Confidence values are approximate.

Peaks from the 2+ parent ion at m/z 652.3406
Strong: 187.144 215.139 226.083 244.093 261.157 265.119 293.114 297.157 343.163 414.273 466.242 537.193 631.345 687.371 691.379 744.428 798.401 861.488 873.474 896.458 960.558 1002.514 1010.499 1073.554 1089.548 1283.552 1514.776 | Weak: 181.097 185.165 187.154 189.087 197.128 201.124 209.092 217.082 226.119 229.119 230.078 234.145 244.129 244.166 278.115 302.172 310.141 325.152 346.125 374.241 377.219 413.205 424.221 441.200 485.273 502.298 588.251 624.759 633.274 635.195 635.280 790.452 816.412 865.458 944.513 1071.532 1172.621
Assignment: TLSEEIEQLNK (confident)
Mods: none
Chemical formula: C55H94N14O22
Error: -0.0 ppm
Matched intensity: 38%
Backbone bonds with an ion: 8 of 10
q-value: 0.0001
Protein match: Kinetochore protein SLK19 (SLK19, Q08581)
Location: 790-800
What each peak is:
ion	m/z
a2	187.144
y9	1089.548
b2	215.139
y2	261.157
y5	631.345
y7	873.474
y6	744.428
y8	1002.514
y9-H2O	1071.532
y3	374.241
b2-H2O	197.128
y2-NH3	244.129
b3	302.172
b4-H2O	413.205
int(SEE)	346.125
y4	502.298
y4-NH3	485.273

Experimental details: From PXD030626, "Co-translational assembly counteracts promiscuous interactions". Source organism: Saccharomyces cerevisiae. Digestion: trypsin. Acquisition instrument: Orbitrap Fusion Lumos. Fragment m/z values are singly charged equivalents where a charge could be assigned, and as recorded otherwise.